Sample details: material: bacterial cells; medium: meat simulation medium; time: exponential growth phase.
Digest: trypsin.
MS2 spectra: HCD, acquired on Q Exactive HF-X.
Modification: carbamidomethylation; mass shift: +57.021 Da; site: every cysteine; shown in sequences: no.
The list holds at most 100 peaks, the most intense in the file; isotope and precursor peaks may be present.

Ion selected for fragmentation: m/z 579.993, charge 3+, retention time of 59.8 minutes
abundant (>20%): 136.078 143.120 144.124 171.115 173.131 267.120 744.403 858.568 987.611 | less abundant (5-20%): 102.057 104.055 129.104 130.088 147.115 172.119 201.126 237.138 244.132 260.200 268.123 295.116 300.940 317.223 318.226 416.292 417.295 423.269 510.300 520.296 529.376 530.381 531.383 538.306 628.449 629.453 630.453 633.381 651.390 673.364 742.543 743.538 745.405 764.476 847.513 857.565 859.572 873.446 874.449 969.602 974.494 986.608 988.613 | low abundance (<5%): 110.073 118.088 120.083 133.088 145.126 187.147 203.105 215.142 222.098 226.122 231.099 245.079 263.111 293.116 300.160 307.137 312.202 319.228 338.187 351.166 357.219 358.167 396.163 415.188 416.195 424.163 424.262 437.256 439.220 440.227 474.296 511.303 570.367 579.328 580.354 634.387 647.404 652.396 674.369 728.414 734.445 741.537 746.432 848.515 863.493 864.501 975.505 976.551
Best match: TVVHTILTEAYSYLK [near certain, 99%]
Mods: none | Calculated monoisotopic mass: 1736.9349 Da | Share of listed intensity explained: 33% | Bond coverage: 12 of 14 | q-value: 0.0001 | Protein match: Class I SAM-dependent methyltransferase (CKN69_03555, A0A2R7ZTS2) | Residues: 141-155 | Residues the ladder does not order: T1-V2, V3-H4
Identified fragments: y1 (147.115), y2 (260.200), y3 (423.269), y4 (510.300), y5 (673.364), y6 (744.403), y7 (873.446), y8 (974.494), b2 (201.126), b4 (437.256), b5 (538.306), b6 (651.390), b7 (764.476), y1-H2O (129.104), y1-NH3 (130.088), b5-H2O (520.296), b6-H2O (633.381), b8-H2O (847.513), b8-H2O(2+) (424.262), b9-H2O (976.551), a2 (173.131), int. VHT (338.187), imm. E (102.057), imm. H (110.073), imm. Y (136.078), y4 iso1 (511.303), b6-H2O iso1 (634.387), b6 iso1 (652.396), y5 iso1 (674.369), y6 iso1 (745.405), b8-H2O iso1 (848.515), y7 iso1 (874.449), y8 iso1 (975.505)